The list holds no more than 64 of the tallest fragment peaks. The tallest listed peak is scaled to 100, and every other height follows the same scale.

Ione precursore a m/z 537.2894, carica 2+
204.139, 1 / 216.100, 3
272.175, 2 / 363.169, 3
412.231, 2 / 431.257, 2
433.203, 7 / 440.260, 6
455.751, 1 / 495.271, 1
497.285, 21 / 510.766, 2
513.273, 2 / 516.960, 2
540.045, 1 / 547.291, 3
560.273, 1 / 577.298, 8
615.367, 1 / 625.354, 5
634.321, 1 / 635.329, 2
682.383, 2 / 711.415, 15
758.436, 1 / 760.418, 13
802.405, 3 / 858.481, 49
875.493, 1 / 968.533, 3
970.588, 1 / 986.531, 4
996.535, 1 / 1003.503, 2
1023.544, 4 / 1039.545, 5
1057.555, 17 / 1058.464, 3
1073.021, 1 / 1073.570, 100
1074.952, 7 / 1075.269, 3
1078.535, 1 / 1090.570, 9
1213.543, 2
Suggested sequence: SQFK[+86.0368]GPAPR
Reliability: fairly high, 90%
Next best: nothing close
Molecular formula: C48H76N14O14
Theoretical neutral mass: 1072.5665 Da
Precursor mass error: -2.1 ppm
Explained intensity: 67%
Source protein: Actin-related protein 2/3 complex subunit 3 (Arpc3, Q9JM76)
Species: Mus musculus
Precursor neutral mass: 1072.564 Da
Stretches of unproven order: P6-A7, P8-R9
Matched peaks: 272.175 (y2+), 440.260 (y4+), 497.285 (y5+), 711.415 (y6+), 858.481 (y7+), 986.531 (y8+), 216.100 (b2+), 363.169 (b3+), 577.298 (b4+), 634.321 (b5+), 802.405 (b7+), 560.273 (b4-NH3+), 1073.570 (precursor+), 547.291 (int(QFK[+86.0368]G))

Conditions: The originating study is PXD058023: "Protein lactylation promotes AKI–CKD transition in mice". This sample is of Mus musculus origin. Experimental condition: material: kidney. For digestion, trypsin was used. Measurements were performed with timsTOF Pro as the instrument. Peaks come from MaxQuant's processed lists, in which most multiply charged fragments are given as 1+.